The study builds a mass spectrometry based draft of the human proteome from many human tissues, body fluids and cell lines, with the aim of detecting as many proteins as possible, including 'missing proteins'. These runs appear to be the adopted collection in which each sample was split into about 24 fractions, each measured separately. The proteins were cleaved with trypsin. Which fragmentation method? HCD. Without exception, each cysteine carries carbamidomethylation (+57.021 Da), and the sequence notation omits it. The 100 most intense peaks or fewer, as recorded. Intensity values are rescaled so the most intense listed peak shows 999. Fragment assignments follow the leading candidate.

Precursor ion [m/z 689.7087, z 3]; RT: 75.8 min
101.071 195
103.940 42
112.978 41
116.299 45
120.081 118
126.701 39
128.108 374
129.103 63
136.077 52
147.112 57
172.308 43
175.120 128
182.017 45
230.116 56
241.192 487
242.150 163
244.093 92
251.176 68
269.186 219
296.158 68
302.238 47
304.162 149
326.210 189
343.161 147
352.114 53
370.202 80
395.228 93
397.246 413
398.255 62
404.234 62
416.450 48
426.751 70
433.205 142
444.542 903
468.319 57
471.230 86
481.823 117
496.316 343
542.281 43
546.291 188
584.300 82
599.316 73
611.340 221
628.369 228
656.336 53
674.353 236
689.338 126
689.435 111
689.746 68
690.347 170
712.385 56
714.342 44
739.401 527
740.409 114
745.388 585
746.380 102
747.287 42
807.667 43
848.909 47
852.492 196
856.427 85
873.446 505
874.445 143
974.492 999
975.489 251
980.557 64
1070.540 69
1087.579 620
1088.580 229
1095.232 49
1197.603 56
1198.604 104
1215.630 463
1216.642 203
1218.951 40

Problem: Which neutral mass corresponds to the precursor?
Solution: First m/z − 1.00728, then × 3: 2066.104 Da.

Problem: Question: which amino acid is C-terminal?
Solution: Arginine, written R.

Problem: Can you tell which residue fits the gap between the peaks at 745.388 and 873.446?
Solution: The gap amounts to 128.058; the matching residue is glutamine (Q) at residue mass 128.059.

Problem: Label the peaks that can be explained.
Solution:
ion	m/z
y1	175.120
y2	304.162
y3	433.205
y4	546.291
y5	674.353
y6	745.388
y7	873.446
y8	974.492
y9	1087.579
y10	1215.630
b2	269.186
b3	326.210
b4	397.246
b5	496.316
b6	611.340
b7	739.401
b8	852.492
b9	980.557
y5-18	656.336
y7-17	856.427
y9-17	1070.540
y10-17	1198.604
y10-18^2	599.316
b2-18	251.176
a1	128.108
a2	241.192
a5	468.319
internal TQ	230.116
internal QI	242.150
internal DQ	244.093
internal VDQ	343.161
immonium Q	101.071
b7+i	740.409
y7+i	874.445
y8+i	975.489
y9+i	1088.580
y10+i	1216.642

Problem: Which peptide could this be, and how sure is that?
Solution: [Acetyl]-IIGAVDQIQLTQAQLEER 99%

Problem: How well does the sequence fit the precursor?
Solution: Error in ppm: +1.7 (calculated m/z 689.7075).

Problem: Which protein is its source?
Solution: Caveolae-associated protein 1 (CAVIN1, Q6NZI2), residues 61 to 78.

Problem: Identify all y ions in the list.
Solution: y1, y2, y3, y4, y5, y6, y7, y8, y9 and y10.

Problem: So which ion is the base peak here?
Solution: m/z 974.492 represents y8, namely the last 8 residues (TQAQLEER), charge 1+.